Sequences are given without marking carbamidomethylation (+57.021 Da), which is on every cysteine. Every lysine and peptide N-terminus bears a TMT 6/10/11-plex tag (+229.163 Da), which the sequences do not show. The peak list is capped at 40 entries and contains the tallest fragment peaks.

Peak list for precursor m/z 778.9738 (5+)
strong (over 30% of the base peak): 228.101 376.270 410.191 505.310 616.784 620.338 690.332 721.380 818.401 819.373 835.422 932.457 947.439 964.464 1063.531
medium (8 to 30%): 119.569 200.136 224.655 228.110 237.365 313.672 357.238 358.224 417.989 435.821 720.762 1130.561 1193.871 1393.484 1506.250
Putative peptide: QM(ox)GQEIGNELDEQNEIIDDLANLVENTDEK
Confidence: good, 90%
Close rivals: none close
Modifications: oxidation on M2
Calculated mass: 3889.8781 Da
Mass error: -11.7 ppm
Source protein: Syntaxin-8 (Stx8, O88983)
Organism: Mus musculus
Order not fixed by the main ion series: M2-Q4, G7-L23
Peaks accounted for:
b1 358.224
y1 376.270
y2 505.310
y3 620.338
b4 690.332
y4 721.380
y5-NH3 818.401
b5 819.373
y5 835.422
b6 932.457
y6-NH3 947.439
y6 964.464
y7 1063.531

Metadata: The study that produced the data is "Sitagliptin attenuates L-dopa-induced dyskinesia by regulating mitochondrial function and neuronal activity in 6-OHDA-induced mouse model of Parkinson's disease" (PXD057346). Species of origin: Mus musculus. The study tests whether sitagliptin, an antidiabetic drug, reduces L-dopa-induced dyskinesia in a mouse model of Parkinson's disease made by unilateral 6-OHDA lesion. Lesioned mice received L-dopa with vehicle or with sitagliptin for 11 days, and striatal proteomes were compared by TMT 11-plex labelling with high-pH fractionation. Recorded for this sample: run type: fraction series; material: striatum; mixed conditions: vehicle + L-dopa and sitagliptin + L-dopa; fraction: fraction 01. Proteolysis: trypsin. Run on Orbitrap Exploris 240, fragmented with HCD.